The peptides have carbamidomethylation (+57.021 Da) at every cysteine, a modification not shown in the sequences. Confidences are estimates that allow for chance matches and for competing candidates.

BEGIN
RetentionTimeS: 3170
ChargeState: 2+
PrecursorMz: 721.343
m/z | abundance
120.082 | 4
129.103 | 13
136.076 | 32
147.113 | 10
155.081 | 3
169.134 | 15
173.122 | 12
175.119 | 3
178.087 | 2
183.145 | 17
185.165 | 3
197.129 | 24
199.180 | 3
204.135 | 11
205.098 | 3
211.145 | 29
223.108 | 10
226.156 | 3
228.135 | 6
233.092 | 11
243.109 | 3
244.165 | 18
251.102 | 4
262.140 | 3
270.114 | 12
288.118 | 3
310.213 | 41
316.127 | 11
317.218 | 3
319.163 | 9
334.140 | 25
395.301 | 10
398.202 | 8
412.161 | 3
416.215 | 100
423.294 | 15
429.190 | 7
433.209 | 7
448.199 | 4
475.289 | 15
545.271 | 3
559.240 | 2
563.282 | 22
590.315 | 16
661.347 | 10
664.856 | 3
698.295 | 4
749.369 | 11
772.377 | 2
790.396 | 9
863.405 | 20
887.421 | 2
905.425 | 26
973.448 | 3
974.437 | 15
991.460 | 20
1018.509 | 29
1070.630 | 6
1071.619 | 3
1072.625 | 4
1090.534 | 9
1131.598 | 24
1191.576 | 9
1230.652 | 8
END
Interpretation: YSTVQNWFPGDK
Est. probability: 0.99
Modified residues: none
Matched intensity: 48%
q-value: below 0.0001
What each peak is:
y4	416.22
Y immonium	136.08
b3-H2O	334.14
y5	563.28
y7	863.41
y8	991.46
y8-NH3	974.44
y1-H2O	129.10
b2-H2O	233.09
y6	749.37
y1	147.11
a2	223.11
y10	1191.58
y9	1090.53
y3	319.16
y4-H2O	398.20
internal QNW	429.19
b4-H2O	433.21
internal VQ	228.14
F immonium	120.08
internal NWF	448.20
b2	251.10
y5-H2O	545.27
y8-H2O	973.45
y2	262.14
internal PG	155.08
internal QN	243.11

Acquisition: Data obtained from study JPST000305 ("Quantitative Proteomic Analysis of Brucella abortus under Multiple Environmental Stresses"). The specimen is from Brucella abortus. Recorded for this sample: strain: 104-M; material: cells. Protease: trypsin. Instrument for these spectra: Q Exactive.